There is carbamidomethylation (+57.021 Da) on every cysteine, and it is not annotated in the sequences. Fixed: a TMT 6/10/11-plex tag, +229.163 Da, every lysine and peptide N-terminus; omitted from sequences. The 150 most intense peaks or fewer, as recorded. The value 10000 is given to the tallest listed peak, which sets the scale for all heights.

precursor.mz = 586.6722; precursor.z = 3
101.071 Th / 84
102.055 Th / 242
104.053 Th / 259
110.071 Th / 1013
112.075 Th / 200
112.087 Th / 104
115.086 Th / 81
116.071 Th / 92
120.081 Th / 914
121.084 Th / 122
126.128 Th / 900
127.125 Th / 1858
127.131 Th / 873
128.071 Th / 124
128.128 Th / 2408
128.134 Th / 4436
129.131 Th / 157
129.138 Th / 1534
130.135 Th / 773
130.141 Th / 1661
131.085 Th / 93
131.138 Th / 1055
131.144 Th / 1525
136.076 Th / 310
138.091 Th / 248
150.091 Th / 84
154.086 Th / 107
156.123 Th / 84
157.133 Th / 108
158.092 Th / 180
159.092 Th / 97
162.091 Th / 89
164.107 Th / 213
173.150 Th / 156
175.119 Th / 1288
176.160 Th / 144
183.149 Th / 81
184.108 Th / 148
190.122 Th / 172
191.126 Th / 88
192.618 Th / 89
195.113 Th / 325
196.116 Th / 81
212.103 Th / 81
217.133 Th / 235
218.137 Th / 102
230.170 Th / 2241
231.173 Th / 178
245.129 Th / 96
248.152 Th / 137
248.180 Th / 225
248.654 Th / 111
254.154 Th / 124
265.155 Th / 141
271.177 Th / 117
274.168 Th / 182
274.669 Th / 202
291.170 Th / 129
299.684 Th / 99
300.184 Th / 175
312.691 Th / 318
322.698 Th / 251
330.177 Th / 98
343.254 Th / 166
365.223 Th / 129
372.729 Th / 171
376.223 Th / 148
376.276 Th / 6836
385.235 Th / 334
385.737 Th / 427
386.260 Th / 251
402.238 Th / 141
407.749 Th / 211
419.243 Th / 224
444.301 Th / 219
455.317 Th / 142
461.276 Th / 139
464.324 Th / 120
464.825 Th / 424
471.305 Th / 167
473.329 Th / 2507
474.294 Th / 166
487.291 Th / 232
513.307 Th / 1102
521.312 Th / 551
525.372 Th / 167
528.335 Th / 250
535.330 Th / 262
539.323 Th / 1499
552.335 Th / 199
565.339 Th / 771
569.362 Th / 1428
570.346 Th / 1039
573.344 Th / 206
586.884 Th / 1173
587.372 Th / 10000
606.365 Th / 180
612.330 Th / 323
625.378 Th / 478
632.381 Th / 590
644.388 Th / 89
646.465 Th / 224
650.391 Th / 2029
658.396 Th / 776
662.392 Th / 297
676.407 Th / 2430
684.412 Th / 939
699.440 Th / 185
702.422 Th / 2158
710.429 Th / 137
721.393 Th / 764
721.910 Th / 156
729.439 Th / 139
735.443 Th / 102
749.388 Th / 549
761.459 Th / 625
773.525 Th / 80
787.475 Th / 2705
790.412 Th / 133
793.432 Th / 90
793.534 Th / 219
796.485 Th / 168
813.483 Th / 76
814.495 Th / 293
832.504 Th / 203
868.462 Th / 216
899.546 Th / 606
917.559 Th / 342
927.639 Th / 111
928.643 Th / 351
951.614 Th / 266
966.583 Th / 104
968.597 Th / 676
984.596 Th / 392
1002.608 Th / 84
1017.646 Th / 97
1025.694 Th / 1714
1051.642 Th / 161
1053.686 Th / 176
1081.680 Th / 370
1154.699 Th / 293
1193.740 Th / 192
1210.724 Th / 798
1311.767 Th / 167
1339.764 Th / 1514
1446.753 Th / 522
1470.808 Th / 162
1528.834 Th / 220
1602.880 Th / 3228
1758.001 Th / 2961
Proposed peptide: SKFFIEEMIR
Match confidence: probable
Mods: only the fixed ones
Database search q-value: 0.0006
Precursor neutral mass: 1756.995 Da
Assignments: 128.134 (reporter) | 1758.001 (precursor+) | 128.128 (reporter) | 230.170 (tag ion) | 127.125 (reporter) | 130.141 (reporter) | 129.138 (reporter) | 131.144 (reporter) | 1339.764 (b7+) | 175.119 (y1+) | 131.138 (reporter) | 120.081 (imm F) | 126.128 (reporter) | 127.131 (reporter) | 1210.724 (b6+) | 130.135 (reporter) | 968.597 (b4+) | 1081.680 (b5+) | 104.053 (imm M) | 102.055 (imm E) | 646.465 (a2+) | 419.243 (y3+) | 793.534 (a3+) | 158.092 (y1-NH3+) | 231.173 (tag ion M+1) | 1053.686 (a5+) | 1311.767 (a7+) | 1470.808 (b8+) | 129.131 (reporter) | 790.412 (y6+) | 121.084 (imm F M+1) | 271.177 (y2-NH3+) | 112.087 (imm R-NH3)

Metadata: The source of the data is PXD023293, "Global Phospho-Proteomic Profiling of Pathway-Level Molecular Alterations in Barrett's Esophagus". Species sampled: Homo sapiens. Conditions of this sample: material: esophageal biopsy; multiplexed: Barrett's esophagus, paired adjacent normal and non-Barrett's control biopsies. For digestion, trypsin was used. Spectrometer: Q Exactive HF-X. Multiply charged fragments may be listed at their singly charged m/z, since the data were charge-deconvoluted.